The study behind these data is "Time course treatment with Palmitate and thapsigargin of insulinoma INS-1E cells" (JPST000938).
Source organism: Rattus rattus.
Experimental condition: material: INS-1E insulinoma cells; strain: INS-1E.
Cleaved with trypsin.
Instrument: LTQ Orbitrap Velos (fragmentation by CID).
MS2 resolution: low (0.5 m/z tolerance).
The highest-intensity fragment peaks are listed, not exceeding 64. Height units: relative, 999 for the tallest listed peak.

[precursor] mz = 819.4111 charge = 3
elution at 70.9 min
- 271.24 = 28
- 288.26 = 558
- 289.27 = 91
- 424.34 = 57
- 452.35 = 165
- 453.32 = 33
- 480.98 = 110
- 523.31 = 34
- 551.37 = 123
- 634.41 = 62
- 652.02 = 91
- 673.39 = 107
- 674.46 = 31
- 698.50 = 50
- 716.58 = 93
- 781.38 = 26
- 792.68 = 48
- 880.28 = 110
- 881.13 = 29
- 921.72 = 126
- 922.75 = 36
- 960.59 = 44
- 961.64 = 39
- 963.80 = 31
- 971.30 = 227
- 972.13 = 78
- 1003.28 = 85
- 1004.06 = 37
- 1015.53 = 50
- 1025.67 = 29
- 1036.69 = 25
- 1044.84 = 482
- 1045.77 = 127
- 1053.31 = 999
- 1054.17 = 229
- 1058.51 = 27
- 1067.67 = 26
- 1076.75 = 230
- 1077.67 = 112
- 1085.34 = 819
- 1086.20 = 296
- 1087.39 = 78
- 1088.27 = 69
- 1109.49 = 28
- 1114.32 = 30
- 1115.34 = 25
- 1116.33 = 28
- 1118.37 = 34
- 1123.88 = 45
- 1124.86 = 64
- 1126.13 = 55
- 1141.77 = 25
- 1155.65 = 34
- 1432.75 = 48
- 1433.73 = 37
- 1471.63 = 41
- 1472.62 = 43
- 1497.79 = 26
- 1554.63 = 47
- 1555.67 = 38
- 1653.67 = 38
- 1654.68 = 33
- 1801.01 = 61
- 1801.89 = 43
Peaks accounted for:
288.26	y2 +LR
960.59	y7
480.98	y7 2+
652.02	y10 2+ +NID
716.58	y11 2+ +E
880.28	y14 2+ +PTE
1003.28	y16 2+ +VM(ox)
452.35	b1 +(itraq8)-F
551.37	b2 +V
698.50	b3 +M(ox)
1025.67	b6 +PTE
963.80	b13 2+
1085.34	b15 2+ +QD
1141.77	b16 2+ +L
271.24	y2-NH3
673.39	y5-H2O
1058.51	y8-NH3
424.34	a1
523.31	a2
453.32	b1 isotope
674.46	y5-H2O isotope
Peptide candidates:
1. (itraq8)-FVM(ox)PTEENIDRLC(cam)QDLR (0.98)
Mods: an iTRAQ 8-plex tag on the N-terminus, oxidation on M3 and carbamidomethylation on C13; Formula: C97[13C]7H170N29[15N]O34S2; Precursor mass error: -1.1 ppm; Bonds covered: 9 of 16; Source protein: Sec1 family domain-containing protein 1 (Scfd1, Q62991); Protein positions: 86-102; Precursor neutral mass: 2455.211 Da